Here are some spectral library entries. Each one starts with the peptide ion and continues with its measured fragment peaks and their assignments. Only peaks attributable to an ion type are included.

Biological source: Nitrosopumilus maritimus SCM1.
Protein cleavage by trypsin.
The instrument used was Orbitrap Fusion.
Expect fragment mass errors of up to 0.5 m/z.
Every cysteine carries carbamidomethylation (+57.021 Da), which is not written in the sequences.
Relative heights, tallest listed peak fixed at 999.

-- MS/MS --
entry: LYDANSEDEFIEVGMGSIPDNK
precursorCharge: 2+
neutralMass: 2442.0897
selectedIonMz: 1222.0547
mz	relative abundance	Ion
244.16	112	y2-17
249.20	57	a2
261.22	148	y2
359.32	83	y3-17
392.20	54	b3
455.31	112	y4-18
456.26	225	y4-17
473.23	999	y4
560.27	60	b5-17
664.38	71	b6
673.31	73	y6
730.43	205	y7
731.38	79	y7 isotope
776.28	79	b7-17
891.37	64	b8-17
908.38	64	b8
918.43	335	y9
919.27	95	y9 isotope
1017.41	121	y10
1020.40	76	b9-17
1128.55	77	y11-18
1146.60	148	y11
1212.94	104	precursor-18(2+)
1242.56	80	y12-17
1259.79	168	y12
1260.66	63	y12 isotope
1406.75	60	y13
1535.79	54	y14
1713.85	92	b15
Match probability: 0.99

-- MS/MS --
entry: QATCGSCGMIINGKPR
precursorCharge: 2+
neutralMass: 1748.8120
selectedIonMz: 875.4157
mz	relative abundance	Ion
175.10	178	y1
200.14	203	b2
272.21	863	y2
283.09	182	b3-18
301.10	229	b3
444.11	126	b4-17
457.33	301	y4
571.33	586	y5
572.30	230	y5 isotope
588.20	118	b6-17
645.39	194	y12(2+)
684.49	504	y6
685.46	185	y6 isotope
725.41	167	y13(2+)
775.90	275	y14(2+)
797.55	238	y7
805.27	116	b8-17
811.47	131	y15(2+)
866.42	999	precursor-18(2+)
928.56	136	y8
936.26	103	b9-17
985.56	475	y9
986.63	280	y9 isotope
1049.36	105	b10-17
1145.71	347	y10
1232.74	173	y11
1289.70	397	y12
1449.73	275	y13
1450.73	242	y13 isotope
1550.72	119	y14
Match probability: 0.99